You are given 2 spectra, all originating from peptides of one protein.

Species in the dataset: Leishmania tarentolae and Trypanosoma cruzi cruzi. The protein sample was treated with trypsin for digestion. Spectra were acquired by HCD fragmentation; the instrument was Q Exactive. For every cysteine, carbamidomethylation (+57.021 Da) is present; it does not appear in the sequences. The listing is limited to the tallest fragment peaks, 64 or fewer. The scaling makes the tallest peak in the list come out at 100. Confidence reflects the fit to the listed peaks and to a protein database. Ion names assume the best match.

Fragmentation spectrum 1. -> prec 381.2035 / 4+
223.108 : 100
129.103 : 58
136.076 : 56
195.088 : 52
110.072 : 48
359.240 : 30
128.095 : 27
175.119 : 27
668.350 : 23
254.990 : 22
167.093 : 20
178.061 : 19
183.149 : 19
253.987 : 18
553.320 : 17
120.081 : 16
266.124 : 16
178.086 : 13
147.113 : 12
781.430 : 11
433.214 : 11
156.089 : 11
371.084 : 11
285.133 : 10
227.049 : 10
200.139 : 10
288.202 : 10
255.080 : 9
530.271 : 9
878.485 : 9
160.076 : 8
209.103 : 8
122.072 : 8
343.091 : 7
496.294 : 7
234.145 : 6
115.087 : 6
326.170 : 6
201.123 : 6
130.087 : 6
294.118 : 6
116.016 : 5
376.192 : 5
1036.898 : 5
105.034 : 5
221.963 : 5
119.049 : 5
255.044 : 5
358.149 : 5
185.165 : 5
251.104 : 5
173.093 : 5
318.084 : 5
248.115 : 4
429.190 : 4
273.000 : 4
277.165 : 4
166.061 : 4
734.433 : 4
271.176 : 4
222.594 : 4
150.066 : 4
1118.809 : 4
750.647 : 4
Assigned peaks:
imm(H)	110.07
imm(Y)	136.08
internal GH-CO	167.09
y1	175.12
internal GH	195.09
internal AK	200.14
internal HA	209.10
a2	223.11
b2	251.10
internal GHA	266.12
y2-NH3	271.18
y5²⁺	277.17
y2	288.20
internal PLD	326.17
internal YGH	358.15
y3	359.24
internal YGHA	429.19
y4	496.29
y5	553.32
y6	668.35
y7	781.43
y8	878.49
ID: SYGHAKPLDGHALR
Match confidence: 99%

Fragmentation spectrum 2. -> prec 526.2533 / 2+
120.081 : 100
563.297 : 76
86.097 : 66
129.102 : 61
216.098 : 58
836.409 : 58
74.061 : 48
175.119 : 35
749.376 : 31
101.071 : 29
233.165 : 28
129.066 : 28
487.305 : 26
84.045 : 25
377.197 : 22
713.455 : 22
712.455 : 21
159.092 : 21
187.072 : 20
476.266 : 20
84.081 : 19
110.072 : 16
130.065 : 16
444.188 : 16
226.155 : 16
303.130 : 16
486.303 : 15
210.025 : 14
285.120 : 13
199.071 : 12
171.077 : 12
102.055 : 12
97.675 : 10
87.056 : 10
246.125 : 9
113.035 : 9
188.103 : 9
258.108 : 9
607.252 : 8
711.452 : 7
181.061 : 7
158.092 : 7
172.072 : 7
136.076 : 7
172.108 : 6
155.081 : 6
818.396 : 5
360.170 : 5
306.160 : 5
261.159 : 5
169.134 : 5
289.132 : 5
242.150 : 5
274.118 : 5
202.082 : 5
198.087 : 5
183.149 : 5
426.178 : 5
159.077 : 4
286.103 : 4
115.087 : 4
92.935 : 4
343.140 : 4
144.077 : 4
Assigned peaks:
a1	74.06
imm(N)	87.06
y1-NH3	158.09
imm(W)	159.09
y1	175.12
a2	188.10
b2-H2O	198.09
b2-NH3	199.07
b2	216.10
b3-H2O	285.12
b3-NH3	286.10
y2-NH3	289.13
b3	303.13
y2	306.16
y3-NH3	360.17
y3	377.20
y4	476.27
y5	563.30
y6	749.38
y7-H2O	818.40
y7	836.41
ID: TNSWSVAMR
Match confidence: 99%

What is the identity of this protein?
Uncharacterized protein (LtaPh_3309100, A0A640KQB8, Leishmania tarentolae).

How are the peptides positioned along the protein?
TNSWSVAMR (230-238), SYGHAKPLDGHALR (588-601).

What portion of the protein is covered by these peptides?
23 of its 712 residues (3%).